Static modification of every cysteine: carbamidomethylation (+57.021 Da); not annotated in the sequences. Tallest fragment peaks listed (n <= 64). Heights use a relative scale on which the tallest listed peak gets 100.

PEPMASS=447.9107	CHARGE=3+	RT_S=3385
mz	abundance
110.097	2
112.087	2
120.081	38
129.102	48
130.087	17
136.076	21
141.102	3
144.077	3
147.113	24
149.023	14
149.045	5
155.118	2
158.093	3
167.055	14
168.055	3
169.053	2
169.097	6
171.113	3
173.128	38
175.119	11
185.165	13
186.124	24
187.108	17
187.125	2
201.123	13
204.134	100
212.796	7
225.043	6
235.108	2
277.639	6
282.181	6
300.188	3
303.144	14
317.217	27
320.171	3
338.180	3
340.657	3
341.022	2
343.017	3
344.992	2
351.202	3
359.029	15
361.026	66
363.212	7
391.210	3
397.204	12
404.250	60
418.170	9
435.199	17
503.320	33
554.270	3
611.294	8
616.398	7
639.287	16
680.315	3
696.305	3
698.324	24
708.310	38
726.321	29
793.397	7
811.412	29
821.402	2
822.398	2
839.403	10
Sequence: YRDFGSLVSLGK [99%]
Calculated monoisotopic mass: 1340.7089 Da
Precursor error: +1.1 ppm
Share of listed intensity explained: 73%
Cleavages seen: 9 of 11
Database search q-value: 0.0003
Precursor neutral mass: 1340.710 Da
Order not fixed by the main ion series: Y1-R2, F4-G5
Explained peaks: {"112.087": "imm. R-NH3", "120.081": "imm. F", "129.102": "y_1-H2O", "130.087": "y_1-NH3", "136.076": "imm. Y", "147.113": "y_1", "171.113": "int. LG", "173.128": "int. SL-CO", "186.124": "y_2-H2O", "187.108": "y_2-NH3", "187.125": "y_2-H2O iso1", "201.123": "int. SL", "204.134": "y_2", "300.188": "y_3-NH3", "303.144": "b_2-NH3", "317.217": "y_3", "320.171": "b_2", "404.250": "y_4", "418.170": "b_3-NH3", "435.199": "b_3", "503.320": "y_5", "611.294": "a_5", "616.398": "y_6", "639.287": "b_5", "698.324": "a_6", "708.310": "b_6-H2O", "726.321": "b_6", "811.412": "a_7", "821.402": "b_7-H2O", "839.403": "b_7"}

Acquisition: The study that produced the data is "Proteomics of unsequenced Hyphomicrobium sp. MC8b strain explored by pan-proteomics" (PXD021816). The sample was sourced from Hyphomicrobium sp. MC8b. Differential label-free shotgun proteomics of the unsequenced dichloromethane-degrading bacterium Hyphomicrobium sp. MC8b grown with dichloromethane or methanol as sole carbon source (five biological replicates each in the study), searched against a pan-proteome database of 13 Hyphomicrobium genomes. The aim was to identify proteins needed for dichloromethane degradation, notably the DcmA dehalogenase. Cell pellets lysed in LDS buffer with bead beating; short SDS-PAGE, single gel band in-gel trypsin digestion; nanoLC C18 90-min gradient on Q Exactive HF, Top20 data-dependent HCD, label-free quantification. Sample conditions: strain: MC8b; material: cells; medium: mineral minimal medium; time: exponential phase; genome: PRJEB40967. Enzymatic digestion was performed using trypsin. Note that the instrument was Q Exactive HF.